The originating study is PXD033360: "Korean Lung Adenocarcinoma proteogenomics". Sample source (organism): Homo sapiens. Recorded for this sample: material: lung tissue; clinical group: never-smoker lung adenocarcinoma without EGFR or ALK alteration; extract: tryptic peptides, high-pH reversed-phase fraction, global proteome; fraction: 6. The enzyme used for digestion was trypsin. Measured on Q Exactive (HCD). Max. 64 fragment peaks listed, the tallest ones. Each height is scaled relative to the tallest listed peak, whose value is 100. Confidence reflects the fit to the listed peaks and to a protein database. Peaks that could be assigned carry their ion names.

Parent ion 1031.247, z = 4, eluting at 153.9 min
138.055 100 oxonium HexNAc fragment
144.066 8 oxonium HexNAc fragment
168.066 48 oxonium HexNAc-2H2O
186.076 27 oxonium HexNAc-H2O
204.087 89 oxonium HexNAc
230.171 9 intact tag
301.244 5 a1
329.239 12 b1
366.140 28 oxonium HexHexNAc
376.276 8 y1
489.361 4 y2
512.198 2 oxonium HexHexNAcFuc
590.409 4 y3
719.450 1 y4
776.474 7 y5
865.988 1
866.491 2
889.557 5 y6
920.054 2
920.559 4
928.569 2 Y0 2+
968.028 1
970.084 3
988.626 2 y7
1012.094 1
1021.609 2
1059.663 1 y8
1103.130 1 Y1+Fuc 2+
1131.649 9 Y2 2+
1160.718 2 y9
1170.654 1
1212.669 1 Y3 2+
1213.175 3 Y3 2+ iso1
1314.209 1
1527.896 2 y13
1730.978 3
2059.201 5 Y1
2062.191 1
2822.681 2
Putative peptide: [TMT6plex]-VPGNVTAVLGETLK[TMT6plex], glycosylated (about 2264 Da of glycan, composition uncertain), taking the precursor as the M+2 isotope peak
Reliability: high
Measured neutral mass: 4120.959 Da